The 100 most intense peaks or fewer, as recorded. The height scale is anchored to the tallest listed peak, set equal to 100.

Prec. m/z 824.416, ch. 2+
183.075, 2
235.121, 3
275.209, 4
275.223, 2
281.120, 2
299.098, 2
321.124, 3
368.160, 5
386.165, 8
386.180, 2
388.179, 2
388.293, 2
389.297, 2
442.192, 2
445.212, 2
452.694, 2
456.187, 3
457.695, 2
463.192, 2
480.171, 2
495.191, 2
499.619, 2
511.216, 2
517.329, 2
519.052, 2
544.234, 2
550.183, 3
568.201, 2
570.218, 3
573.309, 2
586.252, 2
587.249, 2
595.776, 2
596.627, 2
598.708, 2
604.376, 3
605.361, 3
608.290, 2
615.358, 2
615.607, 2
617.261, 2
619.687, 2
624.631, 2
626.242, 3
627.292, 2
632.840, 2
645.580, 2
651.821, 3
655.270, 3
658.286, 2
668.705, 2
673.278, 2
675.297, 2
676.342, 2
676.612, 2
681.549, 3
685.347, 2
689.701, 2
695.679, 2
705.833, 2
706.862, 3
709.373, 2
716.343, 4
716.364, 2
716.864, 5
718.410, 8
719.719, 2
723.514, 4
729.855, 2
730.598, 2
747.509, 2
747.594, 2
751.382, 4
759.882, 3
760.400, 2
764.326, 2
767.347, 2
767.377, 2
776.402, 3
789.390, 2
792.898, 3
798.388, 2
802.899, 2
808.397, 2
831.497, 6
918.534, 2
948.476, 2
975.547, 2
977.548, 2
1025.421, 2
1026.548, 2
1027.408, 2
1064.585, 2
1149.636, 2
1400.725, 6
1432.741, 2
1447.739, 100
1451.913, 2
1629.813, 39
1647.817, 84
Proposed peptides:
* EAPSNSSGSINSEIKK (prob. 0.99)
Share of listed intensity explained: 52%
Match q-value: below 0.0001
From protein: HIG1 domain-containing protein C25B8.07c, mitochondrial (SPAC25B8.07c, Q9UTB1)
Protein positions: 98-113
Protein's organism: Schizosaccharomyces pombe
Neutral mass: 1646.817 Da
Order not shown by the fragments: P3-S6
Matched peaks: 183.075 b2-H2O | 275.209 y2 | 386.165 internal PSNS | 388.293 y3 | 517.329 y4 | 586.252 b6 | 604.376 y5 | 655.270 b7-H2O | 673.278 b7 | 718.410 y6 | 751.382 y15-NH3^2 | 759.882 y15^2 | 831.497 y7 | 918.534 y8 | 975.547 y9 | 1447.739 y14 | 1647.817 precursor

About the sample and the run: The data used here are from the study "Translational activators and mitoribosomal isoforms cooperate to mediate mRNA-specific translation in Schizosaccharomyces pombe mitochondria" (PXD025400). Sample source (organism): Schizosaccharomyces pombe 927. Conditions of this sample: material: mitochondria; extract: anti-cMyc immunoprecipitate. Peptides were generated by digestion with trypsin. The instrument was timsTOF Pro.